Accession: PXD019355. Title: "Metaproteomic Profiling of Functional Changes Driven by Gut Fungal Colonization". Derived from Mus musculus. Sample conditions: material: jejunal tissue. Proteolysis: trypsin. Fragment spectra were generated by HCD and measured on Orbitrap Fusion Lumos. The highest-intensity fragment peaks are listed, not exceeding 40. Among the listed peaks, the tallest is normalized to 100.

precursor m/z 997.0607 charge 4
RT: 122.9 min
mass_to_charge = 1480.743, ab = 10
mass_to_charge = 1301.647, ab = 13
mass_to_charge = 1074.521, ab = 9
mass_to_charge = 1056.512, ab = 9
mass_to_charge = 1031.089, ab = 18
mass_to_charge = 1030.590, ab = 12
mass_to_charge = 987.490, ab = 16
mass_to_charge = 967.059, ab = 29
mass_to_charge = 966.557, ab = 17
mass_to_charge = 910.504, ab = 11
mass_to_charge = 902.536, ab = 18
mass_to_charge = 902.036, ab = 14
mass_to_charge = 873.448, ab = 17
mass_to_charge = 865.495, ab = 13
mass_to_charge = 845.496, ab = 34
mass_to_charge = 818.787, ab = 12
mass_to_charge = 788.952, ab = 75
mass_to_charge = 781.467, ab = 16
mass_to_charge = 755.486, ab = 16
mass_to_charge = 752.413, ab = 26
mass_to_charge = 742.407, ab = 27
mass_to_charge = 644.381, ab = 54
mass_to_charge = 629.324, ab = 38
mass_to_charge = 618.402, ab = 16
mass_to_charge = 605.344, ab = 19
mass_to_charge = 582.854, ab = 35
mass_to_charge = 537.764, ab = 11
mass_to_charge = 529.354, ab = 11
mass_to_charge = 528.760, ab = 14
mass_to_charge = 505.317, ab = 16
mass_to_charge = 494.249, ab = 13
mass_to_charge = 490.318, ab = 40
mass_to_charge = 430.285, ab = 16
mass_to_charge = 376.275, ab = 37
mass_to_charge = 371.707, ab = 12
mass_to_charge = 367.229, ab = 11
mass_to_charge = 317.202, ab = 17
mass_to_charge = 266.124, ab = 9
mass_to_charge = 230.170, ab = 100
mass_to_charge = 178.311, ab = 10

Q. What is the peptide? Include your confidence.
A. [TMT6plex]-SIVDYK[TMT6plex]PSLDLLEQQHQLIQEALIFDNK[TMT6plex], 0.99

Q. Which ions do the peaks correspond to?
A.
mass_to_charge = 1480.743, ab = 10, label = n/a
mass_to_charge = 1301.647, ab = 13, label = n/a
mass_to_charge = 1074.521, ab = 9, label = n/a
mass_to_charge = 1056.512, ab = 9, label = n/a
mass_to_charge = 1031.089, ab = 18, label = b14++ isotope
mass_to_charge = 1030.590, ab = 12, label = b14++
mass_to_charge = 987.490, ab = 16, label = n/a
mass_to_charge = 967.059, ab = 29, label = b13++ isotope
mass_to_charge = 966.557, ab = 17, label = b13++
mass_to_charge = 910.504, ab = 11, label = n/a
mass_to_charge = 902.536, ab = 18, label = b12++ isotope
mass_to_charge = 902.036, ab = 14, label = b12++
mass_to_charge = 873.448, ab = 17, label = n/a
mass_to_charge = 865.495, ab = 13, label = y5+
mass_to_charge = 845.496, ab = 34, label = b11++
mass_to_charge = 818.787, ab = 12, label = n/a
mass_to_charge = 788.952, ab = 75, label = b10++
mass_to_charge = 781.467, ab = 16, label = n/a
mass_to_charge = 755.486, ab = 16, label = n/a
mass_to_charge = 752.413, ab = 26, label = y4+
mass_to_charge = 742.407, ab = 27, label = n/a
mass_to_charge = 644.381, ab = 54, label = b4+
mass_to_charge = 629.324, ab = 38, label = n/a
mass_to_charge = 618.402, ab = 16, label = n/a
mass_to_charge = 605.344, ab = 19, label = y3+
mass_to_charge = 582.854, ab = 35, label = b6++
mass_to_charge = 537.764, ab = 11, label = n/a
mass_to_charge = 529.354, ab = 11, label = b3+
mass_to_charge = 528.760, ab = 14, label = n/a
mass_to_charge = 505.317, ab = 16, label = n/a
mass_to_charge = 494.249, ab = 13, label = n/a
mass_to_charge = 490.318, ab = 40, label = y2+
mass_to_charge = 430.285, ab = 16, label = b2+
mass_to_charge = 376.275, ab = 37, label = y1+
mass_to_charge = 371.707, ab = 12, label = n/a
mass_to_charge = 367.229, ab = 11, label = n/a
mass_to_charge = 317.202, ab = 17, label = b1+
mass_to_charge = 266.124, ab = 9, label = internal QH
mass_to_charge = 230.170, ab = 100, label = whole tag
mass_to_charge = 178.311, ab = 10, label = n/a

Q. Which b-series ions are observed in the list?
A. b1, b2, b3, b4, b6, b10, b11, b12, b13 and b14.

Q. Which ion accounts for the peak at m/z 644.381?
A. The identity of the m/z 644.381 peak is b4+: the first 4 residues (SIVD), charge 1+.